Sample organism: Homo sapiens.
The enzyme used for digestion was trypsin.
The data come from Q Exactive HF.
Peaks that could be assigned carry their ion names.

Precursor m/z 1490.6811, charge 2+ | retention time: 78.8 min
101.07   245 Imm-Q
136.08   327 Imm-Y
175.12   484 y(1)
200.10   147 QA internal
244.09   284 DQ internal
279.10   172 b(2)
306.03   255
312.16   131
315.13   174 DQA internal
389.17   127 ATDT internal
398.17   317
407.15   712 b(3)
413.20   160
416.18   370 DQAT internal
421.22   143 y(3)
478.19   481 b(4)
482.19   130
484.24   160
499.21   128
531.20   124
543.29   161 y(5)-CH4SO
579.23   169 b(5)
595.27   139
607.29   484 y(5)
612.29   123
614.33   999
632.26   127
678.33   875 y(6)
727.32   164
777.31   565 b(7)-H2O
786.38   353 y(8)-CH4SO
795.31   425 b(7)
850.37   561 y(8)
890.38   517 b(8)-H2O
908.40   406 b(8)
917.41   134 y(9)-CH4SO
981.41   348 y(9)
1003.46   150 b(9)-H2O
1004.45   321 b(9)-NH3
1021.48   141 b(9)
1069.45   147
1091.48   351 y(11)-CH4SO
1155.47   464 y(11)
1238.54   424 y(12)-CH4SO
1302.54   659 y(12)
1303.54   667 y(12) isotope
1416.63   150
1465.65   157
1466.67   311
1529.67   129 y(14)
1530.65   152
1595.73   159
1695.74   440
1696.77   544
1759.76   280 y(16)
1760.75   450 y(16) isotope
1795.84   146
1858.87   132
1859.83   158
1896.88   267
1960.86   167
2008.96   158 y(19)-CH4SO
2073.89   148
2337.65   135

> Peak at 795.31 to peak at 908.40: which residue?
The step is 113.09; leucine or isoleucine (L/I) has residue mass 113.08 and matches it.

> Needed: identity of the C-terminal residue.
The residue is arginine (R).

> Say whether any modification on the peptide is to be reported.
Yes, it bears oxidation on M25.

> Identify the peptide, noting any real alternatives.
YDQATDTILTVTENIFSSMGDAGEM[Oxidation]VR
Estimated confidence: very high, 99%

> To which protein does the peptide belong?
Talin-1 (TLN1, Q9Y490), residues 798 to 824.